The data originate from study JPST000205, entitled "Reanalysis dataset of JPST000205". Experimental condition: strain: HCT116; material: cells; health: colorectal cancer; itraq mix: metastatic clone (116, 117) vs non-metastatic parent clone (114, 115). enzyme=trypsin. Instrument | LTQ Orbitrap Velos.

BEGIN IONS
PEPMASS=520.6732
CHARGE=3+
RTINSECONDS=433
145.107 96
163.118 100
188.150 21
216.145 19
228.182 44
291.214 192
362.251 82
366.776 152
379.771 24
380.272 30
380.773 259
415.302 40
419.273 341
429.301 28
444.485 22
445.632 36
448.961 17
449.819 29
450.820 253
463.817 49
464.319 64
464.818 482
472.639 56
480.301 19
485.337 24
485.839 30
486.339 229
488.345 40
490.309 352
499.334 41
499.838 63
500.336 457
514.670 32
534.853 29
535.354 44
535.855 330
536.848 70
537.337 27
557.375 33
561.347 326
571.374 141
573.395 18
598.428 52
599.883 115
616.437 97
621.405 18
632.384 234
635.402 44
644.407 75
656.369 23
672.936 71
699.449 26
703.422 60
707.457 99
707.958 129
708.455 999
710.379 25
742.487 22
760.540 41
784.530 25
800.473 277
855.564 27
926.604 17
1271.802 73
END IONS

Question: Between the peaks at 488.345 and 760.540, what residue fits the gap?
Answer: Gap: 272.195 | Match: lysine (K) with an iTRAQ 4-plex tag | Residue mass: 272.197

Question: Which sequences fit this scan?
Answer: (itraq4)-AK(itraq4)K(itraq4)PAAAAGAK(itraq4) (very strong, 99%)

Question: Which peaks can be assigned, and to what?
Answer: y1 = 291.21 | y2 = 362.25 | y3 = 419.27 | y4 = 490.31 | y5 = 561.35 | y6 = 632.38 | y7 = 703.42 | y8 = 800.47 | y10^2 = 672.94 | y10^3 = 448.96 | b1 = 216.15 | b2 = 488.35 | b3 = 760.54 | b3^2 = 380.77 | b4^2 = 429.30 | b5^2 = 464.82 | b6^2 = 500.34 | b7^2 = 535.86 | b8^2 = 571.37 | b9^2 = 599.88 | b10^2 = 635.40 | a1 = 188.15 | precursor-H2O^3 = 514.67 | cleaved tag = 145.11